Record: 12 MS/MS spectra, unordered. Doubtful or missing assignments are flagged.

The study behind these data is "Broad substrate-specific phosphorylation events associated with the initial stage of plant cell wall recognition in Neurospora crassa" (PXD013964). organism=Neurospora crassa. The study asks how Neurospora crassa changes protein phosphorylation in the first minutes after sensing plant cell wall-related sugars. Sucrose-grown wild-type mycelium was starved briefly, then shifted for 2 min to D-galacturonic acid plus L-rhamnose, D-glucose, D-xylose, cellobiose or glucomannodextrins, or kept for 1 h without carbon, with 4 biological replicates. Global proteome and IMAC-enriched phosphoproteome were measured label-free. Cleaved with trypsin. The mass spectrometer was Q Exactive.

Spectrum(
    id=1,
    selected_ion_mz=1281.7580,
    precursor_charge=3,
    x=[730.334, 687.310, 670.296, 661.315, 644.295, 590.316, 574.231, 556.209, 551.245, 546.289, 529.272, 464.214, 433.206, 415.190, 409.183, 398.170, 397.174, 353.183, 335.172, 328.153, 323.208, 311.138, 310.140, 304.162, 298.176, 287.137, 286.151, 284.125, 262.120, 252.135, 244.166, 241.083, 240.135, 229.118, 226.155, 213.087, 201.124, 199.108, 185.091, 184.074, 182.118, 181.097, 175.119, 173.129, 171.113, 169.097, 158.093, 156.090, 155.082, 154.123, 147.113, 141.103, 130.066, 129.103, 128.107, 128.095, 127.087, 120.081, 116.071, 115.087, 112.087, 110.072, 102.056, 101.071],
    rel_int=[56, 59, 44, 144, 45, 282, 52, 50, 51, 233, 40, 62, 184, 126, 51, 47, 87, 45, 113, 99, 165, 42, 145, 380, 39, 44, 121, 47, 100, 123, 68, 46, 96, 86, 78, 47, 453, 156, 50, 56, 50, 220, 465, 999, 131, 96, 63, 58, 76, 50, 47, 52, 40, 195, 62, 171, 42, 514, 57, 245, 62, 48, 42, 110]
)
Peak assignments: no assignments
Potential peptides: no peptide assigned

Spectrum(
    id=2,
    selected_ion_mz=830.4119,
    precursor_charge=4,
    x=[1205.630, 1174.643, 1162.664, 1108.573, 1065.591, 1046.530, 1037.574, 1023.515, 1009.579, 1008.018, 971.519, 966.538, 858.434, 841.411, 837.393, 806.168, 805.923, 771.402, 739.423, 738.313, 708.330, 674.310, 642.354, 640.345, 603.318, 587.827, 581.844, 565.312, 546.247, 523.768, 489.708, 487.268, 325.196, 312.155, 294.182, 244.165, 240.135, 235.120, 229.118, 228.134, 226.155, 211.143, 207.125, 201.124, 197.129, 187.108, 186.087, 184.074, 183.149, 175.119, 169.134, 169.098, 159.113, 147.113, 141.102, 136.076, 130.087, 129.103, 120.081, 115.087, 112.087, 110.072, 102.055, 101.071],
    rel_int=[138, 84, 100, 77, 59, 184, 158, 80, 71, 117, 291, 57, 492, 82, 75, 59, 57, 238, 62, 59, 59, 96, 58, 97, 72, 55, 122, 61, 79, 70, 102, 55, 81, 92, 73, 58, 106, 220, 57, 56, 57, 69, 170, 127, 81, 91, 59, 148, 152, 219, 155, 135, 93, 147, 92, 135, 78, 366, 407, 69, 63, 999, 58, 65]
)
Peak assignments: no assignments
Potential peptides: no reliable match

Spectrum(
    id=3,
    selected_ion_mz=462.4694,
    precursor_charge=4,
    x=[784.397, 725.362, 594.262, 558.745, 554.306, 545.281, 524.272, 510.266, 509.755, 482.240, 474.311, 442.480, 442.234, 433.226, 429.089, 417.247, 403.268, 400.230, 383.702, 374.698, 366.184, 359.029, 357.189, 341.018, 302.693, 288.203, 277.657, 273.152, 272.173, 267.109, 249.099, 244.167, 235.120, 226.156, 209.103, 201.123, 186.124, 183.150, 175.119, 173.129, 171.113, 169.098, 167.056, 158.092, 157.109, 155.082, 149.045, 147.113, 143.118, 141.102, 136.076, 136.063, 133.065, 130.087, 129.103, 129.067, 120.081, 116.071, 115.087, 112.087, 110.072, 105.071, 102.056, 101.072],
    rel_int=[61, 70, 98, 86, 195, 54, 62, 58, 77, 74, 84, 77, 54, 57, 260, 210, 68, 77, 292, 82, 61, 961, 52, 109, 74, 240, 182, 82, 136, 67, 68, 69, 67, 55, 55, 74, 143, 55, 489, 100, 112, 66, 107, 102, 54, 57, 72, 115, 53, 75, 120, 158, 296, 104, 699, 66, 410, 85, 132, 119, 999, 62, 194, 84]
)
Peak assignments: 175.119 = y1 +R; 288.203 = y2 +L; 417.247 = y3 +E; 366.184 = y6(2+) +ENA; 558.745 = b8(2+); 157.109 = y1-H2O; 158.092 = y1-NH3; 357.189 = y6-H2O(2+); 725.362 = b6-H3PO4; 509.755 = b8-H3PO4(2+); 101.072 = Imm-Q; 102.056 = Imm-E; 110.072 = Imm-H; 112.087 = Imm-R-NH3
Potential peptides:
  RES(+79.97)EQLRHENAELR - fair

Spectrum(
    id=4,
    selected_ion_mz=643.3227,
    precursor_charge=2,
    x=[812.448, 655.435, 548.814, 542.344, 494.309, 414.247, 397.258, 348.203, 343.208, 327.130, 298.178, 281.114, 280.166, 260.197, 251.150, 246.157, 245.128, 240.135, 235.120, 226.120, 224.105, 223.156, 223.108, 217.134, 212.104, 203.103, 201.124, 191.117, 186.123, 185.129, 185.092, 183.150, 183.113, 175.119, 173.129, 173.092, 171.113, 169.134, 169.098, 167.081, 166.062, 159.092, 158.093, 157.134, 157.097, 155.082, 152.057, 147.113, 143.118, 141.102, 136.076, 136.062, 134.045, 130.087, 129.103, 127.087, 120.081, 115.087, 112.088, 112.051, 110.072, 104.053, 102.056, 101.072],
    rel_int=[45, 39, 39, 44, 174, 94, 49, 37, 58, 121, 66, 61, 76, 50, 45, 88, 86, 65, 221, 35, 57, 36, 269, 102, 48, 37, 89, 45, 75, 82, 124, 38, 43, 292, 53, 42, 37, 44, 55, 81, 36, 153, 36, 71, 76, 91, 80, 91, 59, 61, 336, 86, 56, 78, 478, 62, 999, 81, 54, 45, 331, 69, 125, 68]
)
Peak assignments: no assignments
Potential peptides: unknown

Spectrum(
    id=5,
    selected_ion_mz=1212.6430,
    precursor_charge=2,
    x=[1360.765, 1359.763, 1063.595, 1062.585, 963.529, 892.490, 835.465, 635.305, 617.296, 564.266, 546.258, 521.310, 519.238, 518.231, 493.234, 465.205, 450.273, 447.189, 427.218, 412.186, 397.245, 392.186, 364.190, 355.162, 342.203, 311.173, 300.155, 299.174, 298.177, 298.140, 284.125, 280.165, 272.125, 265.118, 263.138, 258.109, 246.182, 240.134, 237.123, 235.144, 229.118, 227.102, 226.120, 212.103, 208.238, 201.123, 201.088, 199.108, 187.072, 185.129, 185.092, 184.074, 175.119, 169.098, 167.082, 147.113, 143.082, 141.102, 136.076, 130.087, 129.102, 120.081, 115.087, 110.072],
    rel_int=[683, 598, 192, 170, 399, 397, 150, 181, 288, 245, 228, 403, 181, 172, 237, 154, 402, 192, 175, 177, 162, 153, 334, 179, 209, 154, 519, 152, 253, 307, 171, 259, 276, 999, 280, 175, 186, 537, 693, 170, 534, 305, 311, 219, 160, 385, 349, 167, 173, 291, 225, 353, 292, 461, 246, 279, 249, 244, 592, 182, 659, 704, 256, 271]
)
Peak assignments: 147.113 = y1 +K; 246.182 = y2 +V; 521.310 = y4 +FQ; 229.118 = b2 +VE; 300.155 = b3 +A; 129.102 = y1-H2O; 130.087 = y1-NH3; 201.123 = a2; 120.081 = Imm-F
Potential peptides:
  VEALTFNAAWKMPVVVM(+15.99)FQVK - tentative
  VEALTFNAAWKM(+15.99)PVVVMFQVK - speculative
These differ only in where the modification sits.

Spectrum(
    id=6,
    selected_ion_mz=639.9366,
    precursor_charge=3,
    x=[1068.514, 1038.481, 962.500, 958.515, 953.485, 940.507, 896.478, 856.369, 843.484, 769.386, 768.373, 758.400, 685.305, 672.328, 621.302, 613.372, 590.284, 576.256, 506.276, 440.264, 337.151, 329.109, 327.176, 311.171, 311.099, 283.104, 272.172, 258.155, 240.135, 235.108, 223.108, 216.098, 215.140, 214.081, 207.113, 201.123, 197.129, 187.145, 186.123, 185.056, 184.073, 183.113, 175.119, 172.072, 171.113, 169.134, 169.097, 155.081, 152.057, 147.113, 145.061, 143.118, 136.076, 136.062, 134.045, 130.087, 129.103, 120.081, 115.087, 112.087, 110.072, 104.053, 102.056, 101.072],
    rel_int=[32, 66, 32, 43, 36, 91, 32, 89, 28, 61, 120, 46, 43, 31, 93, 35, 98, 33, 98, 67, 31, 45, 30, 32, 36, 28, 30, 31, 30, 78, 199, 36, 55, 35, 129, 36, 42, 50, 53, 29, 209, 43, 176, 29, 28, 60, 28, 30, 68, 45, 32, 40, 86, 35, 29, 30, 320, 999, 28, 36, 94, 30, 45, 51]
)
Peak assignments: no assignments
Potential peptides: no confident match

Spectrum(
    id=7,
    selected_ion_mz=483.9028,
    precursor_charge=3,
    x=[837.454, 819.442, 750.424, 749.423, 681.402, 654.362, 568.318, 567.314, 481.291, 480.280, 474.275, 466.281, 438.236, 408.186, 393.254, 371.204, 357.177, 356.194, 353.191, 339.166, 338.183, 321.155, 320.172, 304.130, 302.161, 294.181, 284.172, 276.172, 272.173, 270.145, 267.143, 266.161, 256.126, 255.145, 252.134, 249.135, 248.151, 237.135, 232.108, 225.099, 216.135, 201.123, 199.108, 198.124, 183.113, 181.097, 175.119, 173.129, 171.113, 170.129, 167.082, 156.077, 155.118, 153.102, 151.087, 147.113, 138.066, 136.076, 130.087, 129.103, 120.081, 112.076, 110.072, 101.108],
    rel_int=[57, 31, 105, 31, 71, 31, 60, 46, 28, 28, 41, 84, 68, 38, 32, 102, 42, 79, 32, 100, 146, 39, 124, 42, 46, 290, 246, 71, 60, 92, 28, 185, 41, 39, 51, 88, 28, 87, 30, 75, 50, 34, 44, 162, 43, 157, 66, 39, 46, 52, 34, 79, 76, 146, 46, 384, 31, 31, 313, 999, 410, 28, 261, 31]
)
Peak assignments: 175.119 = y1 +R; 474.275 = y5; 750.424 = y7 +LY; 837.454 = y8 +S; 216.135 = b2 +KS; 819.442 = y8-H2O; 198.124 = b2-H2O; 199.108 = b2-NH3; 101.108 = a1; 136.076 = Imm-Y
Potential peptides:
  KSS(+79.97)MVSLYGKGGR - speculative
  KSSMVS(+79.97)LYGKGGR - speculative
These differ only in where the modification sits.

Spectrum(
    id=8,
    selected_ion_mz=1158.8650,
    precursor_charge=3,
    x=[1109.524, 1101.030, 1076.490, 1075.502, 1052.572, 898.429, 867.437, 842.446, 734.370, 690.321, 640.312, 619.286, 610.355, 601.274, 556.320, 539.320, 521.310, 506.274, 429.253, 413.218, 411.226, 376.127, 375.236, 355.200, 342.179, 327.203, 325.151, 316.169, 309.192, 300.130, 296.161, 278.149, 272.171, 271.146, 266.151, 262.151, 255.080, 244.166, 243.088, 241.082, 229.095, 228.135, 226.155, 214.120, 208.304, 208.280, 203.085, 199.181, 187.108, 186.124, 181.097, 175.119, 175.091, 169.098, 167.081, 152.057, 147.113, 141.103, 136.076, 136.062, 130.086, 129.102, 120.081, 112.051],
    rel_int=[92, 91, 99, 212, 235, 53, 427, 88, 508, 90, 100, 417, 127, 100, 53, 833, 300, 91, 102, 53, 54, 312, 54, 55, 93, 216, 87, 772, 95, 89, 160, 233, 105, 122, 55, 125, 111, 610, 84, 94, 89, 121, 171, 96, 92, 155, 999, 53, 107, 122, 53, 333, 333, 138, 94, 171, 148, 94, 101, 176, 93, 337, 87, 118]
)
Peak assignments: no assignments
Potential peptides: unidentified

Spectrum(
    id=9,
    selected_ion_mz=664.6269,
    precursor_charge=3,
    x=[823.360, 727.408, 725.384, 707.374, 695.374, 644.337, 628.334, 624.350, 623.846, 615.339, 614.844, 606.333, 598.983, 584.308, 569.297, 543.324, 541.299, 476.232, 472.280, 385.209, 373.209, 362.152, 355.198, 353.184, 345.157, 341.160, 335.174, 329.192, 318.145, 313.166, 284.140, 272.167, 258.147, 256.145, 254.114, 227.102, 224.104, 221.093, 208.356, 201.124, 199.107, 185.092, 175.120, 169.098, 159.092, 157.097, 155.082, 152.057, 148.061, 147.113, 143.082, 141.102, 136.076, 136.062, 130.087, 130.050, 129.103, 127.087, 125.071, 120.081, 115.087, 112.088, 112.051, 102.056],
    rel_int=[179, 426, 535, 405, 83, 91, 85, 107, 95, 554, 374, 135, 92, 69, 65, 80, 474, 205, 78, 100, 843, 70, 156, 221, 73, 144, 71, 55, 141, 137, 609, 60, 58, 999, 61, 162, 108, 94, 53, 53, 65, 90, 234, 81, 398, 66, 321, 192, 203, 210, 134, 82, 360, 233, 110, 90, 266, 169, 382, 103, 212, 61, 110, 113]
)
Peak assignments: 175.120 = y1 +R; 185.092 = b2-H3PO4; 355.198 = b4-H3PO4; 102.056 = Imm-E; 112.088 = Imm-R-NH3
Potential peptides:
  TT(+79.97)GLQPSSSSSSTGESRSR - speculative
  T(+79.97)TGLQPSSSSSSTGESRSR - speculative
These differ only in where the modification sits.

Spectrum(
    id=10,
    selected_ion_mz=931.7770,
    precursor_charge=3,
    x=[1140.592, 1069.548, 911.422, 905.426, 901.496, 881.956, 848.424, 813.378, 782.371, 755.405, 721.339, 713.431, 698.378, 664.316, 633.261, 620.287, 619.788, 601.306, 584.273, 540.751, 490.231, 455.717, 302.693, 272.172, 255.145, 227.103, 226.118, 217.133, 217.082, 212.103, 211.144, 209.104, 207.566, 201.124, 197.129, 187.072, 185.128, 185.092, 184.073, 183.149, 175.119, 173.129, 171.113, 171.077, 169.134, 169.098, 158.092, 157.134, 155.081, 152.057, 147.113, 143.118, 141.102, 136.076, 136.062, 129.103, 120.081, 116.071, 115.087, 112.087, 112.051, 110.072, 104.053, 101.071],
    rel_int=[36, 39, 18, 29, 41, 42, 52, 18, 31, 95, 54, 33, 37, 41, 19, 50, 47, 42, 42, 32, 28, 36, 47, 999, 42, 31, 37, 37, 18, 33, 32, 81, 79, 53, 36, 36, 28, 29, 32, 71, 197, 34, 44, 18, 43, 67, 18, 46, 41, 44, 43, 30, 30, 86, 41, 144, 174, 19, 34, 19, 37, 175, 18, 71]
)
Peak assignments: no assignments
Potential peptides: not identified

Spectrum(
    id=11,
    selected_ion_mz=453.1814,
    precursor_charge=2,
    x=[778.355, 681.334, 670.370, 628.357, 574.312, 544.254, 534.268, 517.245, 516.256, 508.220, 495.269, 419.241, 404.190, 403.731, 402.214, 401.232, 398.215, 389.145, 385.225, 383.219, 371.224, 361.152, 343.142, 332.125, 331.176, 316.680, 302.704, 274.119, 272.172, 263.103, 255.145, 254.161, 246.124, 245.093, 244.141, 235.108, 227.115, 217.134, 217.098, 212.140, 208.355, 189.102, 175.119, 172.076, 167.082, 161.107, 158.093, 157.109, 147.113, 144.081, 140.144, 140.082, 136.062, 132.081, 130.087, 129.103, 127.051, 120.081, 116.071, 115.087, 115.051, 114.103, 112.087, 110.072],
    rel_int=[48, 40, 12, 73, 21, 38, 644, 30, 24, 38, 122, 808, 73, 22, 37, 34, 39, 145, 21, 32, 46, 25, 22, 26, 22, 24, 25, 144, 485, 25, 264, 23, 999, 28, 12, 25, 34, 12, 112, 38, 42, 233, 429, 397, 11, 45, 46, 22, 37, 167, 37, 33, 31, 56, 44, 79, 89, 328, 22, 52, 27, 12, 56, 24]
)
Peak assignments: 175.119 = y1 +R; 272.172 = y2 +P; 419.241 = y3 +F; 534.268 = y4 +D; 681.334 = y5 +F; 157.109 = y1-H2O; 158.093 = y1-NH3; 254.161 = y2-H2O; 255.145 = y2-NH3; 401.232 = y3-H2O; 402.214 = y3-NH3; 516.256 = y4-H2O; 517.245 = y4-NH3; 127.051 = b2-H3PO4; 274.119 = b3-H3PO4; 389.145 = b4-H3PO4; 404.190 = precursor-H3PO4(2+); 235.108 = FD-CO internal; 263.103 = FD internal; 112.087 = Imm-R-NH3; 120.081 = Imm-F
Potential peptides:
  GS(+79.97)FDFPR - good

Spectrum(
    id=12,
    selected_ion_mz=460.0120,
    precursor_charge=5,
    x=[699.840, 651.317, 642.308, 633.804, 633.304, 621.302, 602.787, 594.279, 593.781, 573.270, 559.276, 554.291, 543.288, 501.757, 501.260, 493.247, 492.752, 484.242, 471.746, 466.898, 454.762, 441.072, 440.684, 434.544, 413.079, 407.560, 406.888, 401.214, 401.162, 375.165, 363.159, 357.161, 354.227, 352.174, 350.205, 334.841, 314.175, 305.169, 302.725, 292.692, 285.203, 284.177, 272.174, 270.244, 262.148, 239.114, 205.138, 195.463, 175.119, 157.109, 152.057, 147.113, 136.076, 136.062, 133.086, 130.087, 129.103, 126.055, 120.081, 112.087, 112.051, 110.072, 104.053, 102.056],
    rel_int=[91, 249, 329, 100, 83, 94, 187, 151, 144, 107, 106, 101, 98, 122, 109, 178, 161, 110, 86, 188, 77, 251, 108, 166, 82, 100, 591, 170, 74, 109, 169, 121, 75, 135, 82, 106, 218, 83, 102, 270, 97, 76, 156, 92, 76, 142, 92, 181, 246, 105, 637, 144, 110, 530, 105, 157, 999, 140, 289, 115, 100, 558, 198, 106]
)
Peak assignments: no assignments
Potential peptides: no reliable match